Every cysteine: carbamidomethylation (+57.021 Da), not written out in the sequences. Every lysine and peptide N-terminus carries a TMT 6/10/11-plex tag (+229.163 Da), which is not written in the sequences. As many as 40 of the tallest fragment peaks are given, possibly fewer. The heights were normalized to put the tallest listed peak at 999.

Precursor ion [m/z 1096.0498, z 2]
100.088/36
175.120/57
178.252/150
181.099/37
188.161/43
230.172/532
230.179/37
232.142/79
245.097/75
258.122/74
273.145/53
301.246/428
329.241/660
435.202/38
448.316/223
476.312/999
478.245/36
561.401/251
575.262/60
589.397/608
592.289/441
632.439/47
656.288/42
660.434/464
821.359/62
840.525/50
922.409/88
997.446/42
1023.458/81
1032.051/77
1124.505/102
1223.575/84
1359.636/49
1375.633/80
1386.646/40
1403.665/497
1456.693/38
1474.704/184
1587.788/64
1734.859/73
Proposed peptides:
- VFIAPM(+15.99)VTTTNDNYM(+15.99)GR (confidence 0.90)
Mods: oxidation on M6 and oxidation on M15
Monoisotopic mass: 2190.0652 Da
Precursor mass error: +9.0 ppm
Explained intensity: 76%
Cleavages seen: 7 of 16
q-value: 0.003
From protein: UDP-3-O-(3-hydroxymyristoyl)-like protein (Dhaf_4502, B8FWK5)
Ions assigned:
175.120 y1
230.172 tag ion
232.142 y2
245.097 internal PM(+15.99)
301.246 a1
329.241 b1
448.316 a2
476.312 b2
478.245 y4-CH4SO
561.401 a3
589.397 b3
592.289 y5-CH4SO
632.439 a4
656.288 y5
660.434 b4
821.359 y7-CH4SO
840.525 b6-CH4SO
922.409 y8-CH4SO
1023.458 y9-CH4SO
1124.505 y10-CH4SO
1223.575 y11-CH4SO

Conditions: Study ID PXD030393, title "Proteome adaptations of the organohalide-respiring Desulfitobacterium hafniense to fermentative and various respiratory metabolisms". Species sampled: Desulfitobacterium hafniense DCB-2. Conditions of this sample: strain: DCB-2; material: cells; extract: OFF-Gel peptide fraction; fraction: 07. Peptides were generated by digestion with trypsin. Instrument: Orbitrap Fusion Lumos (fragmentation by HCD).